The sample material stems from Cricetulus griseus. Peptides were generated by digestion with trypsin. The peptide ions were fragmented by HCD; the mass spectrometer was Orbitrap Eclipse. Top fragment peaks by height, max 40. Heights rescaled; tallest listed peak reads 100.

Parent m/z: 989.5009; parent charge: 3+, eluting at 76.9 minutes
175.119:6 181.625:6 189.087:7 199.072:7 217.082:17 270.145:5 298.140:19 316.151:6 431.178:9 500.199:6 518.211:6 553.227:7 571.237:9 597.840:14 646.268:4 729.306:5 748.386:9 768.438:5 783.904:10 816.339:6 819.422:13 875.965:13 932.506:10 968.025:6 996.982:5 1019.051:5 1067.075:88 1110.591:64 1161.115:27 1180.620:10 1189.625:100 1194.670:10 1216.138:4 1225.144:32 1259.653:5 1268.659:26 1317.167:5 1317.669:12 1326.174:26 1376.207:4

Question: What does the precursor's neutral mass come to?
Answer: 2965.481 Da, obtained as 3 × (m/z − 1.00728).

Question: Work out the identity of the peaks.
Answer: 175.119 -> y1, 189.087 -> a2, 199.072 -> b2-H2O, 217.082 -> b2, 270.145 -> internal-PTA, 298.140 -> b3-H2O, 316.151 -> b3, 431.178 -> b4, 500.199 -> b5-H2O, 518.211 -> b5, 571.237 -> b6-H2O, 597.840 -> y13(2+), 646.268 -> b7, 729.306 -> b8-H2O, 748.386 -> y16(2+), 768.438 -> y8, 783.904 -> y17(2+), 816.339 -> b9-H2O, 819.422 -> y18(2+), 875.965 -> y19(2+), 932.506 -> y20(2+), 968.025 -> y21(2+), 1067.075 -> y23(2+), 1110.591 -> y24(2+), 1161.115 -> y25(2+), 1180.620 -> y26-H2O(2+), 1189.625 -> y26(2+), 1194.670 -> y13, 1216.138 -> y27-H2O(2+), 1225.144 -> y27(2+), 1259.653 -> y28-H2O(2+), 1268.659 -> y28(2+), 1317.167 -> y29-H2O(2+), 1317.669 -> y29-NH3(2+), 1326.174 -> y29(2+)

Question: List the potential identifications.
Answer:
- DTVDSAGTSPTALLAAGEDAGAARPGAGTPLR: 0.99